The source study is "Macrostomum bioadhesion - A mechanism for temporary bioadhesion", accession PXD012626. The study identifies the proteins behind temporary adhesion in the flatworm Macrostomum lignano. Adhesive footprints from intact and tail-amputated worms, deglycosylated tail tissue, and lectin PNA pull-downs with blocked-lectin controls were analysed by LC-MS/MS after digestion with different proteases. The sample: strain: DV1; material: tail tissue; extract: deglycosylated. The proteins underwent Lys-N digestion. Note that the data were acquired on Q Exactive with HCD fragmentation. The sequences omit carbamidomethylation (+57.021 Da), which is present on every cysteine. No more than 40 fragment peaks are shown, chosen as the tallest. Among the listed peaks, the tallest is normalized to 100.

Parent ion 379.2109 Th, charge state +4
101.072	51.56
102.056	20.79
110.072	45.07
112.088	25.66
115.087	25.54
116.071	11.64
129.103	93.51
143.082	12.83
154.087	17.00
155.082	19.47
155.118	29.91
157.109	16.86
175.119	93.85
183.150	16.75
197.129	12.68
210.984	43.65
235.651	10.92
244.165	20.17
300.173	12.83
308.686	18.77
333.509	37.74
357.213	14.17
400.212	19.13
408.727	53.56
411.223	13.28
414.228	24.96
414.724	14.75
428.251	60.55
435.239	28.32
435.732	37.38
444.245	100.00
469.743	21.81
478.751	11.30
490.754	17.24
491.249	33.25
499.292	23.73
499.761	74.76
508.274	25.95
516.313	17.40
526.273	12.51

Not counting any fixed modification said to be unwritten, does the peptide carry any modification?
No, there is none to report.

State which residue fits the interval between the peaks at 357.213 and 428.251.
Peak-to-peak difference 71.038; matches alanine (A), residue mass 71.037.

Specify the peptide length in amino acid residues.
13 amino acid residues.

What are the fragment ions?
101.07	imm. Q
102.06	imm. E
112.09	imm. R-NH3
115.09	int AA-CO
143.08	int AA
157.11	y1-H2O
175.12	y1
235.65	y3-NH3++
244.17	y3++
300.17	y4-NH3++
308.69	y4++
357.21	b3
400.21	y6-NH3++
408.73	y6++
411.22	b4-NH3
428.25	b4
435.24	y7-H2O++
435.73	y7-NH3++
444.25	y7++
499.29	b5
499.76	y8-NH3++
508.27	y8++

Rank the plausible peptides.
KVEAAQAAEERRR (high, 99%)

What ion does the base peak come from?
The identity of the m/z 444.245 peak is y7++: the last 7 residues (AAEERRR), charge 2+.

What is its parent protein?
Cilia- and flagella-associated protein 53 (BOX15_Mlig024162g3, A0A267DJG8), residues 289 to 301; number of other genes with the same peptide: 2.

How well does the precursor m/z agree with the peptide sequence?
The calculated m/z comes out at 379.2103, for an error of +1.6 ppm.